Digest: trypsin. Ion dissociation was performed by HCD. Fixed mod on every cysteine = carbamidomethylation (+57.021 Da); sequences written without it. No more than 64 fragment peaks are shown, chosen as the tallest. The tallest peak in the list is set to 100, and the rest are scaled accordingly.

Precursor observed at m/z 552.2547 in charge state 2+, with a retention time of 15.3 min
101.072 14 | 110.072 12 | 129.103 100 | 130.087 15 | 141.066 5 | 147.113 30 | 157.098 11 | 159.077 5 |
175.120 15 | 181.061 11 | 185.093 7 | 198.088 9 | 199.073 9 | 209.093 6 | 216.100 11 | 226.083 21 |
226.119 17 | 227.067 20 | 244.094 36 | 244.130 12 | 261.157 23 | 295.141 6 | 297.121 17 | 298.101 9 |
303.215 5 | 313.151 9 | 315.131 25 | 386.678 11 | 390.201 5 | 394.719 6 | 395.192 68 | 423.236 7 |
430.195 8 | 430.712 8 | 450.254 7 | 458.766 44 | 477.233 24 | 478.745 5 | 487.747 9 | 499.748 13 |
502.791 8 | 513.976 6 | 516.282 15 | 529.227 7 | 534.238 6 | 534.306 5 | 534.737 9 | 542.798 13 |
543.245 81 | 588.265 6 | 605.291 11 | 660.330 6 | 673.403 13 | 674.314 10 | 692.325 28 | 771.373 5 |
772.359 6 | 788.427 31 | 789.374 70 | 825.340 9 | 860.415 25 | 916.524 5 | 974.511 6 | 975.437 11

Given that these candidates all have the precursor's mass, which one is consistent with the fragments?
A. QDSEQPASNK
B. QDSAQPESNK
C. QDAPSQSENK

It's C: QDAPSQSENK. b and y ions matched in the spectrum: 7 for A, 7 for B and 13 for C.

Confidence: 0.99
Ions assigned:
129.103,y1-H2O
543.245,prec-H2O 2+
789.374,y7
395.192,y7 2+
244.094,b2
147.113,y1
692.325,y6
315.131,b3
860.415,y8
477.233,y4
261.157,y2
226.083,b2-H2O
227.067,b2-NH3
297.121,b3-H2O
130.087,y1-NH3
101.072,a1
244.130,y2-NH3
216.100,a2
157.098,internal PS-CO
975.437,y9
386.678,y7-NH3 2+
605.291,y5
674.314,y6-H2O
298.101,b3-NH3
825.340,b8-H2O
313.151,internal PSQ
430.712,y8 2+
185.093,internal PS
529.227,internal PSQSE
588.265,y5-NH3
295.141,internal PSQ-H2O
771.373,y7-H2O
390.201,y3